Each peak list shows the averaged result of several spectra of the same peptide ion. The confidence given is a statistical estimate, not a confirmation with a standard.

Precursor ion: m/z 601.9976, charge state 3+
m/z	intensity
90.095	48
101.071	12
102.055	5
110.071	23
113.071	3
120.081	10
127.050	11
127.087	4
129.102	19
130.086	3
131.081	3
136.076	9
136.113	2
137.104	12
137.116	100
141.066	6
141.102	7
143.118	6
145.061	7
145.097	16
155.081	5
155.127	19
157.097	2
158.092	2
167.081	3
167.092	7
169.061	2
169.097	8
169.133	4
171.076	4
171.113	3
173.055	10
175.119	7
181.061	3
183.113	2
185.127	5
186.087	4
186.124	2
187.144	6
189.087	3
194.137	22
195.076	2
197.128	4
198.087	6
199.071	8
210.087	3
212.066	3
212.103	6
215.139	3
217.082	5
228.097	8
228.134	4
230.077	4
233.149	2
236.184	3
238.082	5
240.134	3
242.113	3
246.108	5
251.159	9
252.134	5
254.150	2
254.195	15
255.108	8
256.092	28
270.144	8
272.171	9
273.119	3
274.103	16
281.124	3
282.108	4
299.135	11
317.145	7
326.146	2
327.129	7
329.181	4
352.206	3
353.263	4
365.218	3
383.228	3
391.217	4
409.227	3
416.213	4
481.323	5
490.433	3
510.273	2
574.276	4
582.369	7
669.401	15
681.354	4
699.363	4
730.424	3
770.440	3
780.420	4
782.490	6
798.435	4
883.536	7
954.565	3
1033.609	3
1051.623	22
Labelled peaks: 155.13: y1 +K[Label:13C(6)15N(2)], 254.20: y2 +V, 353.26: y3 +V, 481.32: y5 +GA, 582.37: y6 +T, 669.40: y7 +S, 782.49: y8 +L, 883.54: y9 +T, 954.57: y10 +A, 1051.62: y11 +P, 730.42: y16++, 173.06: b2 +GD, 274.10: b3 +T, 137.12: y1-H2O, 236.18: y2-H2O, 1033.61: y11-H2O, 256.09: b3-H2O, 327.13: b4-H2O, 145.06: a2, 246.11: a3, 228.13: int GAV, 251.16: int GGK[Label:13C(6)15N(2)], 252.13: int PAT-H2O, 270.14: int PAT, 273.12: int GTGG, 317.15: int STGA, 329.18: int TGAV, 352.21: int TGGK[Label:13C(6)15N(2)], 383.23: int PATL
Top hit: GDTAGTGGK[Label:13C(6)15N(2)]PATLSTGAVVK[Label:13C(6)15N(2)] (confidence 99%)
Calculated mass: 1802.9709 Da
Intensity explained: 43%
Source protein: Elongation factor P (efp, P0A6N4)
Location: 144-163
Species: Escherichia coli

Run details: Material from Escherichia coli was analysed. Fragmentation | HCD.